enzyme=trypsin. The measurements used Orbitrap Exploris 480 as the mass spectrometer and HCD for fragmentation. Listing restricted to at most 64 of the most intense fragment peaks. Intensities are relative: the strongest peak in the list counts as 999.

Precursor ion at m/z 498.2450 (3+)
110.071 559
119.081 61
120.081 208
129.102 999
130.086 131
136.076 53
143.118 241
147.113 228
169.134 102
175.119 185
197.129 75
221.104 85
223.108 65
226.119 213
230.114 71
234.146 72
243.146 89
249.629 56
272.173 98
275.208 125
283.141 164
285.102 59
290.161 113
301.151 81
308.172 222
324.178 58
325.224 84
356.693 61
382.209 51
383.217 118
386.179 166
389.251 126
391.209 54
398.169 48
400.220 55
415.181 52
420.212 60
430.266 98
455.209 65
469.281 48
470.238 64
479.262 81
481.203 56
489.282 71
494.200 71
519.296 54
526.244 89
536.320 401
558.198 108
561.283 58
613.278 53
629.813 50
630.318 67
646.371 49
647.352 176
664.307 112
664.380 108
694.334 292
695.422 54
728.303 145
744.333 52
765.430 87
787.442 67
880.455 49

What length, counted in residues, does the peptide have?
It contains 13 residues.

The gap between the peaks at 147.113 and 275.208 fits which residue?
The distance between the peaks is 128.095, which fits the residue mass of lysine (K), 128.095.

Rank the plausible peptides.
GLHM(ox)ASDTQFNKK
Confidence in the match: confident

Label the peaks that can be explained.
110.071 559 imm. H
119.081 61 ?
120.081 208 imm. F
129.102 999 y1-H2O
130.086 131 y1-NH3
136.076 53 ?
143.118 241 a2
147.113 228 y1
169.134 102 ?
175.119 185 ?
197.129 75 ?
221.104 85 ?
223.108 65 ?
226.119 213 ?
230.114 71 internal TQ
234.146 72 ?
243.146 89 internal NK
249.629 56 ?
272.173 98 ?
275.208 125 y2
283.141 164 ?
285.102 59 internal HM(ox)
290.161 113 b3-H2O
301.151 81 ?
308.172 222 b3
324.178 58 y5-NH3^2
325.224 84 ?
356.693 61 ?
382.209 51 ?
383.217 118 y6^2
386.179 166 ?
389.251 126 y3
391.209 54 b4-CH4SO
398.169 48 ?
400.220 55 ?
415.181 52 b8^2
420.212 60 ?
430.266 98 ?
455.209 65 b4
469.281 48 ?
470.238 64 ?
479.262 81 ?
481.203 56 ?
489.282 71 ?
494.200 71 ?
519.296 54 y4-NH3
526.244 89 b5
536.320 401 y4
558.198 108 ?
561.283 58 ?
613.278 53 b6
629.813 50 ?
630.318 67 ?
646.371 49 ?
647.352 176 y5-NH3
664.307 112 b7-CH4SO
664.380 108 y5
694.334 292 ?
695.422 54 ?
728.303 145 b7
744.333 52 ?
765.430 87 y6
787.442 67 ?
880.455 49 y7

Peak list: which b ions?
b3, b4, b5, b6, b7 and b8.

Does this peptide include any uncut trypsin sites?
The sequence shows 1: after K12.